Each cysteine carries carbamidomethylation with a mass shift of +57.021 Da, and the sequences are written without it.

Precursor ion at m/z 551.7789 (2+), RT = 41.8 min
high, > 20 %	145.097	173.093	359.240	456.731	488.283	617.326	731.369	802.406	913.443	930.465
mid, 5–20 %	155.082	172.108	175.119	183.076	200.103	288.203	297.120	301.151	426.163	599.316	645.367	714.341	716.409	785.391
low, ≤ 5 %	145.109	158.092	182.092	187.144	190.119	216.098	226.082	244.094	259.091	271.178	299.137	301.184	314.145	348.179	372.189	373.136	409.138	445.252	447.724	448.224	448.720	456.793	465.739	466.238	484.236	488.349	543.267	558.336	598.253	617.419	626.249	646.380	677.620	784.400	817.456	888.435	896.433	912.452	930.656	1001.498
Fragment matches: 175.119 -> y(1)+ | 288.203 -> y(2)+ | 359.240 -> y(3)+ | 488.283 -> y(4)+ | 617.326 -> y(5)+ | 731.369 -> y(6)+ | 802.406 -> y(7)+ | 930.465 -> y(8)+ | 465.739 -> y(8)++ | 1001.498 -> y(9)+ | 173.093 -> b(2)+ | 301.151 -> b(3)+ | 372.189 -> b(4)+ | 158.092 -> y(1)-NH3+ | 271.178 -> y(2)-NH3+ | 599.316 -> y(5)-H2O+ | 714.341 -> y(6)-NH3+ | 784.400 -> y(7)-H2O+ | 912.452 -> y(8)-H2O+ | 913.443 -> y(8)-NH3+ | 456.731 -> y(8)-H2O++ | 155.082 -> b(2)-H2O+ | 598.253 -> b(6)-NH3+ | 145.097 -> a(2)+ | 543.267 -> parent-NH3++ | 172.108 -> int. AQ-CO | 200.103 -> int. AQ | 216.098 -> int. NE-CO | 226.082 -> int. NE-H2O | 244.094 -> int. NE | 259.091 -> int. EE | 314.145 -> int. QAN | 373.136 -> int. NEE
Peptide candidates:
1. TAQANEEALR 99%
PTMs: none
Molecular formula: C44H75N15O18
Monoisotopic mass: 1101.5415 Da
Mass error: +1.6 ppm
Explained intensity: 85%
Bonds covered: 9 of 9
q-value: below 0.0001
Protein: Outer membrane protein (B9G79_04065, A0A1Z3ND76)
Protein positions: 136-145
Organism: Bdellovibrio bacteriovorus
Observed mass: 1101.543 Da
Stretches of unproven order: none

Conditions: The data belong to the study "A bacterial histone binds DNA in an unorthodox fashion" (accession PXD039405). The sample: organism: Bdellovibrio bacteriovorus; material: cells; extract: whole cell extract; method: Q Exactive, HCD, 120 min gradient. Digested with trypsin. The method of fragmentation was HCD.